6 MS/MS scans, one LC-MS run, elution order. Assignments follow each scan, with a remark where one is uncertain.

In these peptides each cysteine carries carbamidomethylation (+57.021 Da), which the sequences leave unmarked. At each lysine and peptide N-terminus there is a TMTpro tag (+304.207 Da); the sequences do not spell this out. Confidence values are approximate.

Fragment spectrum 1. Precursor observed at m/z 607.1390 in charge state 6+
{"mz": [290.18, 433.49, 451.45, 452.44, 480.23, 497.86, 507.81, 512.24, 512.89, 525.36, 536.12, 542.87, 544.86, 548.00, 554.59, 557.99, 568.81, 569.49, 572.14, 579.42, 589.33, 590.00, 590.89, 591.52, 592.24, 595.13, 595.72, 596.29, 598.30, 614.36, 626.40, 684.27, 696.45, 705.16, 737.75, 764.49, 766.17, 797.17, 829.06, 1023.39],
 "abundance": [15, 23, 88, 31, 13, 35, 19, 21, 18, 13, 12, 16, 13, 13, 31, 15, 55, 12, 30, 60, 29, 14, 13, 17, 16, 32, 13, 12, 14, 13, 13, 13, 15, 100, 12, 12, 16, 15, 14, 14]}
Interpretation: FLDDNNIVTSSGDTTCALWDIETGQQK isolated at M+1 (confidence 90%)
Mods: only the fixed ones | Explained intensity: 41% | Source protein: Guanine nucleotide-binding protein G(I)/G(S)/G(T) subunit beta-3 (Gnb3, Q61011) | Position in protein: 151-177
Fragment assignments:
ion	m/z
y5 2+ or y1-H2O	433.49
y1	451.45
y6 2+	497.86
y7 2+	554.59
y2	579.42
y9 2+	705.16
y4	764.49
y11 2+	797.17
b16 2+ or b6	1023.39

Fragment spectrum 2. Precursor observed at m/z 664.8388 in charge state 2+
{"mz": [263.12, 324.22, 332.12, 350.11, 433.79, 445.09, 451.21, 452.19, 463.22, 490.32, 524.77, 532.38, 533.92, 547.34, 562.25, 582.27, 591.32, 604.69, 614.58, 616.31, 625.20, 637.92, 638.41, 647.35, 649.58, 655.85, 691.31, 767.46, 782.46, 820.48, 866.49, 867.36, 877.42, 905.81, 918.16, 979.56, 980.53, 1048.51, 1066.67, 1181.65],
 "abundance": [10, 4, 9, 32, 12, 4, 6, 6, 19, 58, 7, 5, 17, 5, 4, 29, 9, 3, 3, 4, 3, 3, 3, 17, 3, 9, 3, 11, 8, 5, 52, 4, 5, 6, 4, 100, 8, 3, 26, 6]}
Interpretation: FWEVISDE (confidence 99%)
Mods: only the fixed ones | Error: +0.7 ppm | Explained intensity: 58% | Cleavage: one end was not made by the enzyme
Fragment assignments:
ion	m/z
y2	263.12
y3-H2O	332.12
y3	350.11
y4	463.22
y5	562.25
b2	638.41
prec-H2O 2+	655.85
y6	691.31
b3	767.46
b4	866.49
b4 iso1	867.36
y7	877.42
b5	979.56
b5 iso1	980.53
b6-H2O	1048.51
b6	1066.67
b7	1181.65

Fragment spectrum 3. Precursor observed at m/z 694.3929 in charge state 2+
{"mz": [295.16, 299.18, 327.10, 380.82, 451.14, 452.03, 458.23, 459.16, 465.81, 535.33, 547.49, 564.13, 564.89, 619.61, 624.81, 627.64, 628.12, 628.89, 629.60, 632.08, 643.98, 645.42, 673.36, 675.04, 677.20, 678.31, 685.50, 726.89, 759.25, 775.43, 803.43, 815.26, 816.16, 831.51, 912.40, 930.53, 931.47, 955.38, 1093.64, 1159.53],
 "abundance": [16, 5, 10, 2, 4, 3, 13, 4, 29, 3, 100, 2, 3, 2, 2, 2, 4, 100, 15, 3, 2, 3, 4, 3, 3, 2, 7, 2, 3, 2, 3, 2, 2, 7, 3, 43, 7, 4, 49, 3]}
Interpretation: QVLDAVYYL (confidence 99%)
Mods: only the fixed ones | Error: -0.5 ppm | Explained intensity: 33% | Source protein: Calcium/calmodulin-dependent protein kinase type 1D (Camk1d, Q8BW96) | Position in protein: 127-135 | Cleavage: one end was not made by the enzyme
Fragment assignments:
ion	m/z
y2	295.16
y3	458.23
y3 iso1	459.16
b3	645.42
prec-H2O 2+	685.50
a5	803.43
b5	831.51
b6	930.53
b6 iso1	931.47
y8	955.38
b7	1093.64

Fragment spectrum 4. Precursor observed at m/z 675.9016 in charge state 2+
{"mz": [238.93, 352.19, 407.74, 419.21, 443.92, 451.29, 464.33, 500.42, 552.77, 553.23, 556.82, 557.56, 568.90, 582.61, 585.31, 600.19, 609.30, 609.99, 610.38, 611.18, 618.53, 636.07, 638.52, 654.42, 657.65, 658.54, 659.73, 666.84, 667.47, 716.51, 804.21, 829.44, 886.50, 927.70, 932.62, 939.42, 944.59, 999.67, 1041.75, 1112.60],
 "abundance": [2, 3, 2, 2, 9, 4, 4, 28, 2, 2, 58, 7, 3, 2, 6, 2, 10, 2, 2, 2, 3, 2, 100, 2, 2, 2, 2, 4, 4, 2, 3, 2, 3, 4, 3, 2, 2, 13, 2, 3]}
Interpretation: NPSLLGILYG (confidence 90%)
Mods: only the fixed ones | Error: +0.5 ppm | Explained intensity: 13% | Source protein: 1-acyl-sn-glycerol-3-phosphate acyltransferase gamma (Agpat3, Q9D517) | Position in protein: 237-246 | Cleavage: one end was not made by the enzyme
Fragment assignments:
ion	m/z
y3	352.19
b1	419.21
b3-H2O	585.31
prec-H2O 2+	666.84
b4	716.51
b5	829.44
b6	886.50
y9	932.62
b7	999.67
b8	1112.60

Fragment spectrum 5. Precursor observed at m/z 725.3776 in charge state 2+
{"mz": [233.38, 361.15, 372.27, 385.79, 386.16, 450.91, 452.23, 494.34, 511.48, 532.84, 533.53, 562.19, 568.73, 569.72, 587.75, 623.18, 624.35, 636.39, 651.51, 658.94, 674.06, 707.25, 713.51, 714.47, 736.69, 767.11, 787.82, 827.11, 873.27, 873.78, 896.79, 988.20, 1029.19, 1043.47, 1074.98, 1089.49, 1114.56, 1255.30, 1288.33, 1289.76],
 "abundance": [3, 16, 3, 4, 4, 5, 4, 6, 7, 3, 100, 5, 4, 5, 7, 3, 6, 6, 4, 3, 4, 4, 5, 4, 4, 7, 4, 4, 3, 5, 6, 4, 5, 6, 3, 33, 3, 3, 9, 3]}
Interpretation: FFDIFDWR (confidence 95%)
Mods: only the fixed ones | Error: -0.5 ppm | Explained intensity: 17% | Source protein: Monocarboxylate transporter 1 (Slc16a1, P53986) | Position in protein: 168-175 | Cleavage: one end was not made by the enzyme
Fragment assignments:
ion	m/z
y2	361.15
b1	452.23
y4	623.18
b6	1089.49

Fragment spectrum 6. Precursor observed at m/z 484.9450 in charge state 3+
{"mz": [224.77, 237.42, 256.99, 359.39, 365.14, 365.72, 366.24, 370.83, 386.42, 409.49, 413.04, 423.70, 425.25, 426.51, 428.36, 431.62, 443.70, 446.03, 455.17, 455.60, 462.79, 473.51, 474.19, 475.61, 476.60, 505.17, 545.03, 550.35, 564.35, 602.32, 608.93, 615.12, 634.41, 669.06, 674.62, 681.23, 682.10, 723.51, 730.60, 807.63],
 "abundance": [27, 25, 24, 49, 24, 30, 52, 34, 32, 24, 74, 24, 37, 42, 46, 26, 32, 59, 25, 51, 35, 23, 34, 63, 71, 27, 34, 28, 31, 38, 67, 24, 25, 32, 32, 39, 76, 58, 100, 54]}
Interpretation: ALLQMVQQFA (confidence 75%)
Fragment assignments:
ion	m/z
y2	237.42
y3	365.14
b5 2+	431.62
b7 2+	545.03
b3	602.32
b8 2+	608.93
y6	723.51
b4	730.60

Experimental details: The sample comes from Mus musculus. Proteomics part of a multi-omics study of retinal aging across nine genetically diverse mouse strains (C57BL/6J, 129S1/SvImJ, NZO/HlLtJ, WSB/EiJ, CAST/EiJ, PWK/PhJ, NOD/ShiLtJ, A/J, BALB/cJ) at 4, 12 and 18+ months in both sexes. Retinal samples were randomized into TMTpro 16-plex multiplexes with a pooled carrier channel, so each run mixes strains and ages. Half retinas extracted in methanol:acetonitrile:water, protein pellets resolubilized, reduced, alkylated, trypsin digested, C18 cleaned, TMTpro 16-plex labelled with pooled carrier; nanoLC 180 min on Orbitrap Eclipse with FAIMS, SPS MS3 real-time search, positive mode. Conditions of this sample: material: retina; mixed conditions: nine mouse strains at 4, 12 and 18 months, both sexes, plus pooled carrier channel. The proteins had been digested by trypsin. Instrument and fragmentation method: Orbitrap Eclipse, CID. MS2 resolution: low (0.5 m/z tolerance).